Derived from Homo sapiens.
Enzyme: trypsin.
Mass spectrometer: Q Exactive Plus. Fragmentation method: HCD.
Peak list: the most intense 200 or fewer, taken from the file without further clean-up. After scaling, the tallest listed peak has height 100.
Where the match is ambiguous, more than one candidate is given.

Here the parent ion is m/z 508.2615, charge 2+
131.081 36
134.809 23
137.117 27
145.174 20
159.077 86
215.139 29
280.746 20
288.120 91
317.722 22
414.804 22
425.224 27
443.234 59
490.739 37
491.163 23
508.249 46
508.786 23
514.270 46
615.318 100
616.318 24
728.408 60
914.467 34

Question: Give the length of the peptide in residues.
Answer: The peptide has 10 residues.

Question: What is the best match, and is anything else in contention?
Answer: TGEITASSNK(+8.01)
Reliability: almost certain, 99%

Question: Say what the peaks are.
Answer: a2 at 131.08, y1-H2O at 137.12, b2 at 159.08, internal IT at 215.14, b3 at 288.12, y4-H2O at 425.22, y4 at 443.23, y5 at 514.27, y6 at 615.32, y6 13C at 616.32, y7 at 728.41, y9 at 914.47

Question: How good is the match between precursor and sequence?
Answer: m/z calculated: 508.2609. Resulting error: +1.1 ppm.

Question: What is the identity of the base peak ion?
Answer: It is y6 at m/z 615.318: the last 6 residues (TASSNK), charge 1+.

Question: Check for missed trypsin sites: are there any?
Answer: No.